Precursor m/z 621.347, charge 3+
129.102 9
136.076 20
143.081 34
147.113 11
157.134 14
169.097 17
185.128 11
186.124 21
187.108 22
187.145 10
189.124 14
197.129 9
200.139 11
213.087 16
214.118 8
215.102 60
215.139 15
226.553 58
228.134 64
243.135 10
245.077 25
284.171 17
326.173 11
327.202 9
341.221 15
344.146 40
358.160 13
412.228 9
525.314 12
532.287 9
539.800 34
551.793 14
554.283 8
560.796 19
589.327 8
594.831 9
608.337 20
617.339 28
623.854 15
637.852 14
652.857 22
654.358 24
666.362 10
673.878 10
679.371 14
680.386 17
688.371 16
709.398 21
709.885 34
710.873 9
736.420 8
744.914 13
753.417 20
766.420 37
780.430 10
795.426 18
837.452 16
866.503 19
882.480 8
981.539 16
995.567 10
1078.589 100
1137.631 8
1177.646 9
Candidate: VDEILNVPDLVEIQHK as its M+1 isotope, probable, 90%
Chemical formula: C83H137N21O27 | Calculated mass: 1859.9993 Da | Share of listed intensity explained: 38% | Cleavages seen: 12 of 15 | Observed mass: 1861.019 Da (M+1 peak) | Order not shown by the fragments: V1-D2, I4-N6
Assignments: [(129.102, "y(1)-H2O"), (147.113, "y(1)"), (187.108, "a(2)"), (215.102, "b(2)"), (284.171, "y(2)"), (326.173, "int. PDL"), (327.202, "int. LNV"), (344.146, "b(3)"), (358.160, "int. DEI"), (412.228, "y(3)"), (525.314, "y(4)"), (539.800, "y(9)++"), (554.283, "int. PDLVE"), (589.327, "y(10)++"), (637.852, "y(11)-NH3++"), (654.358, "y(5)"), (753.417, "y(6)"), (866.503, "y(7)"), (981.539, "y(8)"), (1078.589, "y(9)"), (1177.646, "y(10)")]

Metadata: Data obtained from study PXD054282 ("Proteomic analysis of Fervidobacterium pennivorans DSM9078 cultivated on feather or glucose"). The sample analysed here came from Fervidobacterium pennivorans DSM 9078. Conditions of this sample: strain: DSM 9078; genome: CP003260. Digestion protease: trypsin. What were the spectra measured on? Orbitrap Exploris 480.